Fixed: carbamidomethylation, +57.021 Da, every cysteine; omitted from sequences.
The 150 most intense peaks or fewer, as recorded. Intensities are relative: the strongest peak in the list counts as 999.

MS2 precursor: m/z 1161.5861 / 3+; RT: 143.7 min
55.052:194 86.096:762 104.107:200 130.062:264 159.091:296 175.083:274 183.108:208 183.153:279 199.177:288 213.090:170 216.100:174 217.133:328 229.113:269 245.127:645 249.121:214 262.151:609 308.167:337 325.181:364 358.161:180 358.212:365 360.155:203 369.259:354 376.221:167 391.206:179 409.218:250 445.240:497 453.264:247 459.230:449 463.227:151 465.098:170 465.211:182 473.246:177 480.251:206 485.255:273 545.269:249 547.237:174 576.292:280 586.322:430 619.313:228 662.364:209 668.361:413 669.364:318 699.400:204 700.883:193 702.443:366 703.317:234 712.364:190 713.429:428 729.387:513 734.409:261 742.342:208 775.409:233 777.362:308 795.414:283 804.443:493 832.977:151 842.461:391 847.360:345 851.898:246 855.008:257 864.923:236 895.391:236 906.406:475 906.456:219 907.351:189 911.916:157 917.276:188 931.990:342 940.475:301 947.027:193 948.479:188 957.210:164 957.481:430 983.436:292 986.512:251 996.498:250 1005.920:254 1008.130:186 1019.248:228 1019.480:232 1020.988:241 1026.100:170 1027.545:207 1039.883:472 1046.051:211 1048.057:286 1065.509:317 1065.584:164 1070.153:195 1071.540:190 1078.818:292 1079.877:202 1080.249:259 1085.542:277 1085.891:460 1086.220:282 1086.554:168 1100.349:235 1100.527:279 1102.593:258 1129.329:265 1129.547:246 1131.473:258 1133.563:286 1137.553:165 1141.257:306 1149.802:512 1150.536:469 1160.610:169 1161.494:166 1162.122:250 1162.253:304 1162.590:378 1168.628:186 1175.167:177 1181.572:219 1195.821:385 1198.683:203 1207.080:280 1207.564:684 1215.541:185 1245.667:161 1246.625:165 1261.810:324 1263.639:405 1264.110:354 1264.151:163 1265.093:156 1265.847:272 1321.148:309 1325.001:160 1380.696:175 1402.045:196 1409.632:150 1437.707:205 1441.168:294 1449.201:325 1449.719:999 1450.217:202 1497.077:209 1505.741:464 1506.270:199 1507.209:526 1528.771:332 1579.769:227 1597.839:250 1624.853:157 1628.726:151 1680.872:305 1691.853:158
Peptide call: IDPFIEEILITAAHVTFYEFNIESNQWSR
Probability: 90%
Modified residues: none | Monoisotopic mass: 3481.7194 Da | Mass error: +4.9 ppm | Share of listed intensity explained: 19% | Protein match: mRNA-decapping enzyme-like protein (L484_019175, W9R4Y7) | Precursor neutral mass: 3481.736 Da | Residues the ladder does not order: I1-D2, P3-F4, E6-I8, T11-Y18, E19-N21, S24-N25, Q26-W27, S28-R29
Fragment annotation:
86.10,L/I immonium
159.09,W immonium
229.11,b2
245.13,y2-NH3
262.15,y2
445.24,a4
473.25,b4
576.29,y4
586.32,b5
777.36,y6
906.41,y7
957.48,b8
1019.48,y8
1085.54,y27^3
1150.54,y19^2
1207.08,y20^2
1263.64,y21^2
1264.15,y21^2 M+1
1409.63,y11
1449.20,y24^2
1505.74,y25^2

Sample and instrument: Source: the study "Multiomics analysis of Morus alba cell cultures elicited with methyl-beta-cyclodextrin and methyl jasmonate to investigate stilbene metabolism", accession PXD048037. The material is from Morus alba. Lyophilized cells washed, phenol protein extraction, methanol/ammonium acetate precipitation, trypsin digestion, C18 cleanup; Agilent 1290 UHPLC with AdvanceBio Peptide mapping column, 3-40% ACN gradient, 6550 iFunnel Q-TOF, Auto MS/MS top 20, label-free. Cleavage enzyme: trypsin. The instrument in this experiment was 6550 iFunnel Q-TOF LC/MS; ions were fragmented by CID.